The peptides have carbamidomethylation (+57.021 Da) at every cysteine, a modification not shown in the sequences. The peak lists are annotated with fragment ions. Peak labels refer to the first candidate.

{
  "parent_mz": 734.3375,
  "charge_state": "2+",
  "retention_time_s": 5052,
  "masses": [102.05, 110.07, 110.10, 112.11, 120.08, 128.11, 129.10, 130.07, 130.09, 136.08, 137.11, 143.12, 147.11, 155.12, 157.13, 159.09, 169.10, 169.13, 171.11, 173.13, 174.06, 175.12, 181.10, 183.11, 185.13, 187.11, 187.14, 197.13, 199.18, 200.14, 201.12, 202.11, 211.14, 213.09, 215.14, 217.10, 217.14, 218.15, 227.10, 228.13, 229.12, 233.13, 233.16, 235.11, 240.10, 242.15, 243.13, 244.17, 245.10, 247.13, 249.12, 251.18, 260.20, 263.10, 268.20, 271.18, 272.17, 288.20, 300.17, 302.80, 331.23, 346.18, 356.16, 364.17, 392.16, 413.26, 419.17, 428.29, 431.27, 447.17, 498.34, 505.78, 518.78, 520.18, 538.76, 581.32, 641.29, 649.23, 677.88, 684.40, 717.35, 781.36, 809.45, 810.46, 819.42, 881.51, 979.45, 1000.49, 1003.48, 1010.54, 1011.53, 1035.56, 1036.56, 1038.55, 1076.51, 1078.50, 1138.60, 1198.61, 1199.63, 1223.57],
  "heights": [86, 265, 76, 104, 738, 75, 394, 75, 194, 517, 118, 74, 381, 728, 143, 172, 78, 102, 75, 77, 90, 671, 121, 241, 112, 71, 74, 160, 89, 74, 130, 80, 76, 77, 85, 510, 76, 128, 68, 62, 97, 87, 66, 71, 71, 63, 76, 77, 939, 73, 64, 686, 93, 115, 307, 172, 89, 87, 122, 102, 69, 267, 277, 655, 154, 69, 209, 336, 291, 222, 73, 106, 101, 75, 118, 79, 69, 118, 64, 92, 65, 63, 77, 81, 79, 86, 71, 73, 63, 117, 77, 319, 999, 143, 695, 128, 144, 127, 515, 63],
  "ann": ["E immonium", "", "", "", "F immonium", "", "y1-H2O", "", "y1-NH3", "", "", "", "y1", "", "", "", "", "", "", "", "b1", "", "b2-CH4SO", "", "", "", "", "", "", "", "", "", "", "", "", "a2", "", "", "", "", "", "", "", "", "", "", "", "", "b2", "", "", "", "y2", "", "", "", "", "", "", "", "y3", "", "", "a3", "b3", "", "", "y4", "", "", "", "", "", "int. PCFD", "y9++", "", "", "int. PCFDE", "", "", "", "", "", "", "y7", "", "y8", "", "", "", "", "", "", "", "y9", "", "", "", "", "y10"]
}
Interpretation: [+26.0157]-M[+15.9949]AFPCFDEPALK
Estimated probability: 0.90
Precursor mass error: +2.1 ppm | Intensity explained: 33% | Cleavages seen: 9 of 11 | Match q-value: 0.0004 | Measured neutral mass: 1466.660 Da | Stretches of unproven order: F6-E8

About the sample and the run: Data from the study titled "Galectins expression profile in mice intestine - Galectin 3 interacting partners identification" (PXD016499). Species: Mus musculus. Recorded for this sample: strain: C57BL/6; material: jejunum enterocytes. Enzymatic digestion was performed using trypsin. Fragmentation type: HCD.